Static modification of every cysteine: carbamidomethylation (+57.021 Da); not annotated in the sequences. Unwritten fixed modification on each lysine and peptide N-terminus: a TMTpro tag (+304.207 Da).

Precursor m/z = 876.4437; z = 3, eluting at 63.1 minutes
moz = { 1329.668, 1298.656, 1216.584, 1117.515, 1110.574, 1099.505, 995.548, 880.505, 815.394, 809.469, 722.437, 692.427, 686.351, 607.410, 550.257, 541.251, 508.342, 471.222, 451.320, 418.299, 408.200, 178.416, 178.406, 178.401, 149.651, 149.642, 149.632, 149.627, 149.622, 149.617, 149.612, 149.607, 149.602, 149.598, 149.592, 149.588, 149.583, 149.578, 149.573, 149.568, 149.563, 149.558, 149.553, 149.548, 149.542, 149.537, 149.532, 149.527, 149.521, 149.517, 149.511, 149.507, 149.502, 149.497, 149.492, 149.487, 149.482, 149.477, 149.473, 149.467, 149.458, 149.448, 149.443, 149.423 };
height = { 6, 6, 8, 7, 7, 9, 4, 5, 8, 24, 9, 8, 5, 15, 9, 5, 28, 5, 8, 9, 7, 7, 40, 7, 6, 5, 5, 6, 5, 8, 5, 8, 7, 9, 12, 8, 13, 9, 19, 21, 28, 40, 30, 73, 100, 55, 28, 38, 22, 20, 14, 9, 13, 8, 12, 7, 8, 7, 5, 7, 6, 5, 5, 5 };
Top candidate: SFM[Oxidation]ESGGTVLSTN[Deamidated]WSDVGK
Estimated confidence: near certain, 98%
Competing matches: n/a
Modifications: oxidation on M3 and deamidation on N13
Monoisotopic mass: 2626.3082 Da
Mass error: +0.4 ppm
Intensity explained: 15%
Backbone bonds with an ion: 12 of 18
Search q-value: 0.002
Protein match: Protein SGT1 homolog (SUGT1, Q9Y2Z0)
Protein positions: 331-349
Species: Homo sapiens
Neutral mass: 2626.309 Da
Residues whose order the peaks leave open: S1-M3, S5-T8, S11-T12
What each peak is:
508.342 → y2
809.469 → y5
607.410 → y3
1099.505 → b8-H2O
722.437 → y4
815.394 → b4
1216.584 → b9
451.320 → y1
1117.515 → b8
1110.574 → y7
1329.668 → b10
1298.656 → y9
686.351 → b3
995.548 → y6

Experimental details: The analysed material came from Homo sapiens. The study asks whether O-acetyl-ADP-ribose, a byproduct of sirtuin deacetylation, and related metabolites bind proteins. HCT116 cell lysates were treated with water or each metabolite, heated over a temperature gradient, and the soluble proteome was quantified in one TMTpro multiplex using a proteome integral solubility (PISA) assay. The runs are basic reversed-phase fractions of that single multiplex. Sample conditions: strain: HCT116; material: cell lysate; extract: soluble fraction after 48-58 °C heat gradient; multiplexed treatments: water control, O-acetyl-ADP-ribose, ADP-ribose, nicotinamide, NAD, AMP (1 mM each). enzyme=trypsin. Spectra were recorded on Orbitrap Fusion Lumos using HCD fragmentation.